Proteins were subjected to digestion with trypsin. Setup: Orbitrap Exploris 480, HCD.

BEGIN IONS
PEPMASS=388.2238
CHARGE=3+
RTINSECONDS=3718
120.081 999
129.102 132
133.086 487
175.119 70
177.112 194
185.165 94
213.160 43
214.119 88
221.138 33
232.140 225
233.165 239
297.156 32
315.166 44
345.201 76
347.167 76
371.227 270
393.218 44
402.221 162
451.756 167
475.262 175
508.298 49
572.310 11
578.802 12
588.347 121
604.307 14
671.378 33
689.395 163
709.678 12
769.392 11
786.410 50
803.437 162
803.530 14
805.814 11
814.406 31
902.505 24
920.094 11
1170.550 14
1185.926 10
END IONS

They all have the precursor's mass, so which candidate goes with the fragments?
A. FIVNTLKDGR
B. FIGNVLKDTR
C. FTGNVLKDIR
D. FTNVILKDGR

A = FIVNTLKDGR. Looking at matched b and y ions, we get 12 for A, 4 for B, 2 for C and 6 for D.

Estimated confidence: near certain, 99%
Identified fragments: 120.081 -> imm F, 175.119 -> y1, 185.165 -> IV-28 internal, 213.160 -> IV internal, 214.119 -> VN internal, 232.140 -> y2, 233.165 -> a2, 297.156 -> VNT-18 internal, 315.166 -> VNT internal, 345.201 -> y6^2+, 347.167 -> y3, 393.218 -> y7-18^2+, 402.221 -> y7^2+, 451.756 -> y8^2+, 475.262 -> y4, 508.298 -> y9^2+, 588.347 -> y5, 671.378 -> b6-17, 689.395 -> y6, 786.410 -> y7-17, 803.437 -> y7, 902.505 -> y8